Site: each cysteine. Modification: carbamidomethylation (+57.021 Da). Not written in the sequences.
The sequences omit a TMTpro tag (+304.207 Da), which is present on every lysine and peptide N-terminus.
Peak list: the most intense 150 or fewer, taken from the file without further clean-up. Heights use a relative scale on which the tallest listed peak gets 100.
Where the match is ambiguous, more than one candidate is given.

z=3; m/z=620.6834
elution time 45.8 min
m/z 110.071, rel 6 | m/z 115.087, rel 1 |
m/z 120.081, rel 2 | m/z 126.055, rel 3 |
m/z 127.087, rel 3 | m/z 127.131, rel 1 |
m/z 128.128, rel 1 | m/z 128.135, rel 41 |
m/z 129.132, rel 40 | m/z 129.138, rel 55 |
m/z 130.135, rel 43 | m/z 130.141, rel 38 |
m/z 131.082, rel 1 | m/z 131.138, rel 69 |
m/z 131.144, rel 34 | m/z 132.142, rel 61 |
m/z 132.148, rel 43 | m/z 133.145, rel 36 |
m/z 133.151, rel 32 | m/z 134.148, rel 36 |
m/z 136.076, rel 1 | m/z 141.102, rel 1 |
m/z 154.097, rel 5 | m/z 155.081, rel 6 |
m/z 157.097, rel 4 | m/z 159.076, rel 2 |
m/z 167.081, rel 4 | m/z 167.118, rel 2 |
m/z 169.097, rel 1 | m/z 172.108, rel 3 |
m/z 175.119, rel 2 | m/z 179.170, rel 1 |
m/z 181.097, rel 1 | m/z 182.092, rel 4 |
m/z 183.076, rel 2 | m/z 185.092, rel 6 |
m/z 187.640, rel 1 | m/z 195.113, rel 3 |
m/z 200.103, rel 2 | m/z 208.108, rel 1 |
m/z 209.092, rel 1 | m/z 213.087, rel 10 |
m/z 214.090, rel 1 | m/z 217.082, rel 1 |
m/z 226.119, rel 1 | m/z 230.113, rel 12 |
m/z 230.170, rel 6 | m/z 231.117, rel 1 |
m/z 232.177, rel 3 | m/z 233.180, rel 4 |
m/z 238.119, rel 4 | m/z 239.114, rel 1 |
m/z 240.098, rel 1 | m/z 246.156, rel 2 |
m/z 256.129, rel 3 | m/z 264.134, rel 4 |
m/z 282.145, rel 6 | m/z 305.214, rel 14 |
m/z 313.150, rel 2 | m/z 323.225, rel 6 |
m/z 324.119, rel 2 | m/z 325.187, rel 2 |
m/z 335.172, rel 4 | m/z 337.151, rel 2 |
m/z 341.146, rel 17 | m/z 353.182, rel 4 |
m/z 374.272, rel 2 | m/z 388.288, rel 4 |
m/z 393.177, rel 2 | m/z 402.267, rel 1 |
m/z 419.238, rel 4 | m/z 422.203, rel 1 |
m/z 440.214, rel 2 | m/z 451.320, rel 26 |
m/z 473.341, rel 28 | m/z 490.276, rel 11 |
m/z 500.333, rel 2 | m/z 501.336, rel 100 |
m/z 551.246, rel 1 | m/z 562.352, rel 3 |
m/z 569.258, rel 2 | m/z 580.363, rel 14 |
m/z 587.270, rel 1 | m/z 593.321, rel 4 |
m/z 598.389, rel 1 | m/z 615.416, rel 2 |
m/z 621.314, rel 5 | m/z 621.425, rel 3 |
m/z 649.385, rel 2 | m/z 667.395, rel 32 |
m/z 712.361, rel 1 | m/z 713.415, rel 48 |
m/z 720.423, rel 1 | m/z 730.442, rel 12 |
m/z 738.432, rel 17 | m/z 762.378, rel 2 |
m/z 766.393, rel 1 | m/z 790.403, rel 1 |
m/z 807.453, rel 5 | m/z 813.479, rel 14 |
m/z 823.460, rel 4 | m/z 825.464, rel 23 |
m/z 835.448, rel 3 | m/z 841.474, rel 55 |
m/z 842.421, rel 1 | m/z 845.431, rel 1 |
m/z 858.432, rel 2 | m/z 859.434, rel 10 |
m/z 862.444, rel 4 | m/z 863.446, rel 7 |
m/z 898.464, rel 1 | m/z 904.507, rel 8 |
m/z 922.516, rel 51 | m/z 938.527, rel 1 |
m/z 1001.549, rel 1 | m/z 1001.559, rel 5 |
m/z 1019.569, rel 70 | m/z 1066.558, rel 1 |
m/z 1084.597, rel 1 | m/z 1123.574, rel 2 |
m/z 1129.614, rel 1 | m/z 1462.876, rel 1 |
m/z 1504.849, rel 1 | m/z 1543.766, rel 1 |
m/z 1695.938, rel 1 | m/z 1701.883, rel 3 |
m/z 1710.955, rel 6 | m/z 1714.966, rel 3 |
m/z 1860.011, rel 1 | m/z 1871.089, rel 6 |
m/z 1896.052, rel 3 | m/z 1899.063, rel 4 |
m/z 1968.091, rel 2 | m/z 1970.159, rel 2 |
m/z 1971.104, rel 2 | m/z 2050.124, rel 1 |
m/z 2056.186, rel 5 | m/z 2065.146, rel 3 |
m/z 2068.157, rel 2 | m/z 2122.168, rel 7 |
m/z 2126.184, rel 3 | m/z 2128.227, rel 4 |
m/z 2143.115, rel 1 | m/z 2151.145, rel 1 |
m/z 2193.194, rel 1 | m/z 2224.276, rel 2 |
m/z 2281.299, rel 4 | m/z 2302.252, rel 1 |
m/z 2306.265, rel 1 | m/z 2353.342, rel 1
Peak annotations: 451.320 -> y1 +K, 580.363 -> y2 +E, 667.395 -> y3 +S, 738.432 -> y4 +A, 825.464 -> y5 +S, 922.516 -> y6 +P, 1019.569 -> y7 +P, 402.267 -> b1 +P, 501.336 -> b2 +V, 598.389 -> b3 +P, 713.415 -> b4 +D, 841.474 -> b5 +Q, 938.527 -> b6 +P, 562.352 -> y2-H2O, 649.385 -> y3-H2O, 720.423 -> y4-H2O, 807.453 -> y5-H2O, 904.507 -> y6-H2O, 1001.559 -> y7-H2O, 1129.614 -> y8-H2O, 823.460 -> b5-H2O, 374.272 -> a1, 473.341 -> a2, 813.479 -> a5, 131.082 -> internal SA-CO, 157.097 -> internal PS-CO, 159.076 -> internal SA, 167.081 -> internal PS-H2O, 167.118 -> internal PP-CO, 185.092 -> internal PS, 195.113 -> internal PP, 213.087 -> internal PD, 217.082 -> internal SE, 226.119 -> internal QP, 238.119 -> internal PSA-H2O, 256.129 -> internal PSA, 264.134 -> internal PPS-H2O, 282.145 -> internal PPS, 341.146 -> internal PDQ, 353.182 -> internal PPSA, 440.214 -> internal VPDQ, 569.258 -> internal PPSASE, 305.214 -> intact tag, 127.131 -> reporter, 128.128 -> reporter, 128.135 -> reporter, 129.132 -> reporter, 129.138 -> reporter, 130.135 -> reporter, 130.141 -> reporter, 131.138 -> reporter, 131.144 -> reporter, 132.142 -> reporter, 132.148 -> reporter, 133.145 -> reporter, 133.151 -> reporter, 134.148 -> reporter, 214.090 -> internal PD iso1
Possible sequences:
  PVPDQPPSASEK (prob. 0.99)
Mods: only the fixed ones
Formula: C70[13C]14H136N16[15N]4O26
Monoisotopic mass: 1859.0286 Da
Explained intensity: 81%
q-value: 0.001
Source protein: Catenin delta 2 (Ctnnd2, F1M787)
Residues: 16-27
Cleavage: one end was not made by the enzyme
Residues whose order the peaks leave open: none

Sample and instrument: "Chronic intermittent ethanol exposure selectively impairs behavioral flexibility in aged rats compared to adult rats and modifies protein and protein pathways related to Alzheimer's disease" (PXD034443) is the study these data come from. Sample organism: Rattus norvegicus. Conditions of this sample: material: hippocampus; time: aged (70 weeks old at start); tmt mix: ethanol gavage and water gavage rats; fraction: 21. Protease: trypsin. Spectra were acquired on Q Exactive HF.